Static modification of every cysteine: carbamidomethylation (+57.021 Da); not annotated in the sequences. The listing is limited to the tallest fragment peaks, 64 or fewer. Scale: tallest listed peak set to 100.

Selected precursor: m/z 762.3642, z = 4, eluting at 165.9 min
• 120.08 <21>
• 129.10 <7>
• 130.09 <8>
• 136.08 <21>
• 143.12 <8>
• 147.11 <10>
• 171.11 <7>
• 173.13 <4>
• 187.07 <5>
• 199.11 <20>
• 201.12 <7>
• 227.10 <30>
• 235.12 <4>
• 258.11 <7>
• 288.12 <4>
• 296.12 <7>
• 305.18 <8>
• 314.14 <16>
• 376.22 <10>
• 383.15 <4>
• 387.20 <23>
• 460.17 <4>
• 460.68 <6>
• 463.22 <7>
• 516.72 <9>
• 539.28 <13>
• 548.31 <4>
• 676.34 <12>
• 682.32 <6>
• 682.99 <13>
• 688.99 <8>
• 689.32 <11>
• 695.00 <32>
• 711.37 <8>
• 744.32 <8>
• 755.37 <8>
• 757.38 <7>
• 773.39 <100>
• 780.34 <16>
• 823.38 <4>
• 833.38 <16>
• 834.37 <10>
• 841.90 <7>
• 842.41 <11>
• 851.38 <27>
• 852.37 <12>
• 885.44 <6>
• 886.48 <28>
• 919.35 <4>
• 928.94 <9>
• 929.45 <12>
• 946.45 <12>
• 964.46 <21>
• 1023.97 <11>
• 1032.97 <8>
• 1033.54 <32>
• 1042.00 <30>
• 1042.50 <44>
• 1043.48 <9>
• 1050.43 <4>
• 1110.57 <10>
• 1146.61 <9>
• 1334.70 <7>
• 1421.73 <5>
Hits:
1. LGYETTDALPESSTCSSTLFLPHYASAK, confident, 99%
Mods: only the fixed ones
Molecular formula: C134H204N32O47S
Calculated mass: 3045.4277 Da
Bonds covered: 19 of 27
Source protein: E3 ubiquitin-protein ligase HECTD3 (HECTD3, Q5T447)
Protein positions: 809-836
Organism: Homo sapiens
Neutral mass: 3045.428 Da
Residues the ladder does not order: L1-G2, Y3-E4, T5-D7, P10-E11, T14-C15, S17-T18, S26-A27
Assignments:
y_7: 773.39
y_19^2+ M+1: 1042.50
y_19^3+: 695.00
y_9: 1033.54
y_19^2+: 1042.00
int(PE): 227.10
y_8: 886.48
b_8: 851.38
y_7^2+: 387.20
imm(F): 120.08
b_9: 964.46
imm(Y): 136.08
int(PE-CO): 199.11
int(PES): 314.14
b_8-H2O: 833.38
b_7: 780.34
y_5: 539.28
y_17^2+ M+1: 929.45
b_9-H2O: 946.45
y_6: 676.34
y_15^2+ M+1: 842.41
y_4: 376.22
y_1: 147.11
b_10-H2O: 1043.48
y_10: 1146.61
y_17^2+: 928.94
y_19-H2O^2+: 1032.97
y_13^2+: 711.37
y_7-H2O: 755.37
y_3: 305.18
y_1-NH3: 130.09
a_2: 143.12
b_4: 463.22
y_1-H2O: 129.10
b_2: 171.11
int(PES-H2O): 296.12
y_15^2+: 841.90
y_2-NH3: 201.12
y_12: 1334.70
y_16^2+: 885.44
y_13: 1421.73
int(DA): 187.07
int(TDA): 288.12
a_8: 823.38
int(PH): 235.12

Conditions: The sample was sourced from Homo sapiens. Sample details: material: colorectal tissue, microdissected cells (FFPE); clinical group: adenoma. Protein digestion was performed with trypsin. Peptides were fragmented with HCD.